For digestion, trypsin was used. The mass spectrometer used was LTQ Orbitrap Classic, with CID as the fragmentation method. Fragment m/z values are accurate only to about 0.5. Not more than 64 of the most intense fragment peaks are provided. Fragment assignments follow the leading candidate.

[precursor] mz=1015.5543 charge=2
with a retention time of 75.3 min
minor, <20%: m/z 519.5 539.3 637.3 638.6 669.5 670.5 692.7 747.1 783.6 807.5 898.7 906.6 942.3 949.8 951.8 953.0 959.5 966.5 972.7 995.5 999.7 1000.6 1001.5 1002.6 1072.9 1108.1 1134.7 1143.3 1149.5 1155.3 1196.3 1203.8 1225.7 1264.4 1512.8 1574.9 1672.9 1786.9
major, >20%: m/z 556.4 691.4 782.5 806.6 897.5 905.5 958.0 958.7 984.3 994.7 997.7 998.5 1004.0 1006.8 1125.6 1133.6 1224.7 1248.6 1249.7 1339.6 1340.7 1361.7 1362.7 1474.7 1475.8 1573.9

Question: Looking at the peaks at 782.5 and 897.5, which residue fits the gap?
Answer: The residue mass of aspartate (D) is 115.0, which matches the gap of 115.0.

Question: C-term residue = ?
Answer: K = lysine.

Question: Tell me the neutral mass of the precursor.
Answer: By the relation M = (m/z − 1.00728) × 2, M is 2029.094 Da.

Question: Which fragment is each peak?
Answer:
691.4 y7
806.6 y8
905.5 y9
1133.6 y11
1248.6 y12
1361.7 y13
1474.7 y14
1573.9 y15
1672.9 y16
1786.9 y17
958.0 y18++
556.4 b5
669.5 b6
782.5 b7
897.5 b8
1125.6 b10
1224.7 b11
1339.6 b12
1000.6 y10-H2O
539.3 b5-NH3
1006.8 parent-H2O++
670.5 b6 isotope
783.6 b7 isotope
807.5 y8 isotope
898.7 b8 isotope
906.6 y9 isotope
1134.7 y11 isotope
1225.7 b11 isotope
1249.7 y12 isotope
1340.7 b12 isotope
1362.7 y13 isotope
1475.8 y14 isotope
1574.9 y15 isotope

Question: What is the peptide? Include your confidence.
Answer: DKNVVLIDDIVDTAGTITK, 99%

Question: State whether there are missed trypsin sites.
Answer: 1, C-terminal to K2.